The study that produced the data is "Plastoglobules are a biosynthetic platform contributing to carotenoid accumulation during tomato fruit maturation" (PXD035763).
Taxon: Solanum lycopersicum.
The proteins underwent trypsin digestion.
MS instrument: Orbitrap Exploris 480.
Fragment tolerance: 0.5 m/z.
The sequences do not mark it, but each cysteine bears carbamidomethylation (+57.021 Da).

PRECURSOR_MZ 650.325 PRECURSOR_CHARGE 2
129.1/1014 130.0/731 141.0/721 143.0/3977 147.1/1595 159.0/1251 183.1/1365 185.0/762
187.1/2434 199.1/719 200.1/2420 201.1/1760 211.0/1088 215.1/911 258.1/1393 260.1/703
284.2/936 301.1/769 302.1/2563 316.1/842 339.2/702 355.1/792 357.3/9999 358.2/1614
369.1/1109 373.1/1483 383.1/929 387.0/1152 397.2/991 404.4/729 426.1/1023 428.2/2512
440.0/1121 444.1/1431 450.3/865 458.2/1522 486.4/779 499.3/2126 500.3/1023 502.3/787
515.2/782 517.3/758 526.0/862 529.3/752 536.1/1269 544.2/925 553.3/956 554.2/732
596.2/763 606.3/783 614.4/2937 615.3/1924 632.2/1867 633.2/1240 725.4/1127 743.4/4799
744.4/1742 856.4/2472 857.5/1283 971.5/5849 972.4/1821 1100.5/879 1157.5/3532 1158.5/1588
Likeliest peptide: AAGEDIEDAAPLK
Confidence: very strong
Not ruled out: none found
Calculated mass: 1298.6354 Da; Bond coverage: 11 of 12; Observed mass: 1298.635 Da
Fragment ions:
129.1/1014(y1-H2O) 130.0/731(unknown) 141.0/721(unknown) 143.0/3977(b2) 147.1/1595(y1) 159.0/1251(unknown) 183.1/1365(unknown) 185.0/762(unknown)
187.1/2434(unknown) 199.1/719(unknown) 200.1/2420(b3) 201.1/1760(unknown) 211.0/1088(unknown) 215.1/911(unknown) 258.1/1393(unknown) 260.1/703(y2)
284.2/936(unknown) 301.1/769(a4) 302.1/2563(unknown) 316.1/842(unknown) 339.2/702(y3-H2O) 355.1/792(unknown) 357.3/9999(y3) 358.2/1614(y3 13C)
369.1/1109(unknown) 373.1/1483(unknown) 383.1/929(unknown) 387.0/1152(unknown) 397.2/991(unknown) 404.4/729(unknown) 426.1/1023(b5-H2O) 428.2/2512(y4)
440.0/1121(unknown) 444.1/1431(b5) 450.3/865(unknown) 458.2/1522(unknown) 486.4/779(y9++) 499.3/2126(y5) 500.3/1023(unknown) 502.3/787(unknown)
515.2/782(unknown) 517.3/758(unknown) 526.0/862(unknown) 529.3/752(a6) 536.1/1269(unknown) 544.2/925(unknown) 553.3/956(unknown) 554.2/732(unknown)
596.2/763(y6-H2O) 606.3/783(unknown) 614.4/2937(y6) 615.3/1924(unknown) 632.2/1867(unknown) 633.2/1240(unknown) 725.4/1127(unknown) 743.4/4799(y7)
744.4/1742(y7 13C) 856.4/2472(y8) 857.5/1283(y8 13C) 971.5/5849(y9) 972.4/1821(y9 13C) 1100.5/879(y10) 1157.5/3532(y11) 1158.5/1588(y11 13C)